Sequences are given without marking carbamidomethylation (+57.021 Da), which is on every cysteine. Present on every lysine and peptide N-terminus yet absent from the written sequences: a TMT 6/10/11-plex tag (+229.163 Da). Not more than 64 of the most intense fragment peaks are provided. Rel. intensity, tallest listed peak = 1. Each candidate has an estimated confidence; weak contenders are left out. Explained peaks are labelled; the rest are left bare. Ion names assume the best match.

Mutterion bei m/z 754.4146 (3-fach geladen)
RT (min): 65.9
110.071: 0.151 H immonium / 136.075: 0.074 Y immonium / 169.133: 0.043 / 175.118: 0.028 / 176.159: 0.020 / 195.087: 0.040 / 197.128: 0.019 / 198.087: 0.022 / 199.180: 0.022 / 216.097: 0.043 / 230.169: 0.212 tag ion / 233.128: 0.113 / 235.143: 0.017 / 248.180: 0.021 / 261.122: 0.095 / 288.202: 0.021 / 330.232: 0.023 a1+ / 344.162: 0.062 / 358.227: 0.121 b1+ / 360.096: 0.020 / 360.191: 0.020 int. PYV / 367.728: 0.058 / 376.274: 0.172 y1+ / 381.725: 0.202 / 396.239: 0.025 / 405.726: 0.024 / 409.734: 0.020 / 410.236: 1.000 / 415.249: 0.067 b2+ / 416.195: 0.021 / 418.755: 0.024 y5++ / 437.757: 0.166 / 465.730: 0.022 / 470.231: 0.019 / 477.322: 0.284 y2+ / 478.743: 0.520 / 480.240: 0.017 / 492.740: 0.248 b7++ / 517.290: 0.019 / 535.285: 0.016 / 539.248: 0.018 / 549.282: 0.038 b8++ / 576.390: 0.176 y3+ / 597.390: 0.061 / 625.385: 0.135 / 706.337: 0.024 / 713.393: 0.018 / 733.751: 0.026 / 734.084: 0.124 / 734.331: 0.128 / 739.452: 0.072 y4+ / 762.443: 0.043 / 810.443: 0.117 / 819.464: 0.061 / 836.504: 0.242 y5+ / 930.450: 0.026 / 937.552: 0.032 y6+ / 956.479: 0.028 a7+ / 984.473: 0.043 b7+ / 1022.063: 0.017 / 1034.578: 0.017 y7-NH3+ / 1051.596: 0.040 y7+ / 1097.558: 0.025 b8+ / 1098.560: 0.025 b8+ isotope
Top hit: QGS(fo)LHGM(ox)LINTPYVTK
Probability correct: 80%
Observed mass: 2260.222 Da

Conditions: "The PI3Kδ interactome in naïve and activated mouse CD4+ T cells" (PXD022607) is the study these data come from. The sample was sourced from Mus musculus. Experimental condition: material: CD4+ T cell blasts; extract: streptavidin affinity purification; mixed: p110δ-AviTag vs control pull-down, unstimulated vs TCR-stimulated. enzyme=trypsin. Precursors were fragmented using HCD; instrument: Q Exactive Plus.